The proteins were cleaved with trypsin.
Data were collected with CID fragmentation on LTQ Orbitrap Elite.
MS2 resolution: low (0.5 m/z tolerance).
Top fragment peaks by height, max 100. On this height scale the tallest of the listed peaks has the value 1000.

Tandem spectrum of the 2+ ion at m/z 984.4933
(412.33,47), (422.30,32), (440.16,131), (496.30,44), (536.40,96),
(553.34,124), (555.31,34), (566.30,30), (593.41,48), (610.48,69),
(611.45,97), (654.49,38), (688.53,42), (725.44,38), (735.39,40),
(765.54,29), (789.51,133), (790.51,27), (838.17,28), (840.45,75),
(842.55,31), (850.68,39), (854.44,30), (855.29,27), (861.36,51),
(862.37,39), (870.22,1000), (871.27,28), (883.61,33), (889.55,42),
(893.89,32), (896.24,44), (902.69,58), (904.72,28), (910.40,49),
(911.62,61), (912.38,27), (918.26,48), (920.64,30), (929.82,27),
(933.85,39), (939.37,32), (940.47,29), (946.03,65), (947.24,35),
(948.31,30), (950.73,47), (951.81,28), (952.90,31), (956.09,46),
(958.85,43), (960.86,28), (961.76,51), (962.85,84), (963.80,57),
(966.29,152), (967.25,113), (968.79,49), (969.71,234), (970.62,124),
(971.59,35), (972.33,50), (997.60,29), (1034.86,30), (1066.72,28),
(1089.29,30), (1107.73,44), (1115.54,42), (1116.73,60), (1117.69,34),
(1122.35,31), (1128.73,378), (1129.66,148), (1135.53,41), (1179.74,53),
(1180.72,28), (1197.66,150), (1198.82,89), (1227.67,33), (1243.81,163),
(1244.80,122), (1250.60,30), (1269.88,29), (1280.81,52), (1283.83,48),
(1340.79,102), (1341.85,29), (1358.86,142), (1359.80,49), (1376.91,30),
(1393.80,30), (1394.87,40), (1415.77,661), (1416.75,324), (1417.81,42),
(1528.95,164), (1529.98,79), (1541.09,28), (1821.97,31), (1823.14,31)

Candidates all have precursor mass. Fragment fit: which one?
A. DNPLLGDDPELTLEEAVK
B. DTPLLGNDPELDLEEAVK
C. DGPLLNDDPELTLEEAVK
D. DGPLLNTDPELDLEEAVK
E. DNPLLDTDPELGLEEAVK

It is A, DNPLLGDDPELTLEEAVK.

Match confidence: firm, 99%
Annotation: 688.53: y6+, 789.51: y7+, 902.69: y8+, 1128.73: y10+, 1243.81: y11+, 1358.86: y12+, 1415.77: y13+, 1528.95: y14+, 870.22: y16++, 440.16: b4+, 553.34: b5+, 610.48: b6+, 725.44: b7+, 840.45: b8+, 1066.72: b10+, 1179.74: b11+, 1280.81: b12+, 1393.80: b13+, 1821.97: b17+, 1340.79: y12-H2O+, 422.30: b4-H2O+, 536.40: b5-NH3+, 593.41: b6-NH3+, 412.33: a4+, 790.51: y7+ M+1, 1129.66: y10+ M+1, 1180.72: b11+ M+1, 1244.80: y11+ M+1, 1359.80: y12+ M+1, 1416.75: y13+ M+1, 1529.98: y14+ M+1, 1823.14: b17+ M+1